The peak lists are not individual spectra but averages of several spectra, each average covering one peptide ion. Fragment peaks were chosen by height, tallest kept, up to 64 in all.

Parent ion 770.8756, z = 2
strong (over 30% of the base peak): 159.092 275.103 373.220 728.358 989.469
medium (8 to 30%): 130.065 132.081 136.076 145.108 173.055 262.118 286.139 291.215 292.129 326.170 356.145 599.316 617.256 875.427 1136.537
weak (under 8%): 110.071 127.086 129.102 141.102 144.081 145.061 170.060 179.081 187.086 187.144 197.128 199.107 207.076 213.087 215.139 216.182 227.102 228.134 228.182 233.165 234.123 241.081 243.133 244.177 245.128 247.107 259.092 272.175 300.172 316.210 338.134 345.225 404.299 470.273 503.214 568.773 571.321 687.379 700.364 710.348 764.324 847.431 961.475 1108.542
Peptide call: [iTRAQ4plex]-VEPEEFNFLWS
Confidence: 0.99
Lower-ranked matches: none in contention
PTMs: an iTRAQ 4-plex tag on the N-terminus | Elemental formula: C71[13C]3H101N14[15N]O21 | Theoretical neutral mass: 1539.7367 Da | Share of listed intensity explained: 60% | Backbone bonds with an ion: 9 of 10 | Taxon: Plasmodium falciparum | Order not fixed by the main ion series: W10-S11
Peak annotations: 145.108 is intact tag | 159.092 is W immonium | 199.107 is EP-CO internal | 216.182 is a1+ | 227.102 is EP internal | 234.123 is FN-CO internal | 241.081 is EE-H2O internal | 244.177 is b1+ | 259.092 is EE internal | 262.118 is FN internal | 272.175 is LW-CO internal | 292.129 is y2+ | 300.172 is LW internal | 338.134 is EPE-H2O internal | 345.225 is a2+ | 356.145 is EPE internal | 373.220 is b2+ | 470.273 is b3+ | 503.214 is PEEF internal | 571.321 is a4+ | 599.316 is b4+ | 617.256 is PEEFN internal | 700.364 is a5+ | 710.348 is b5-H2O+ | 728.358 is b5+ | 764.324 is PEEFNF internal | 847.431 is a6+ | 875.427 is b6+ | 961.475 is a7+ | 989.469 is b7+ | 1108.542 is a8+ | 1136.537 is b8+

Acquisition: The sample originates from Plasmodium falciparum. Acquired with HCD fragmentation.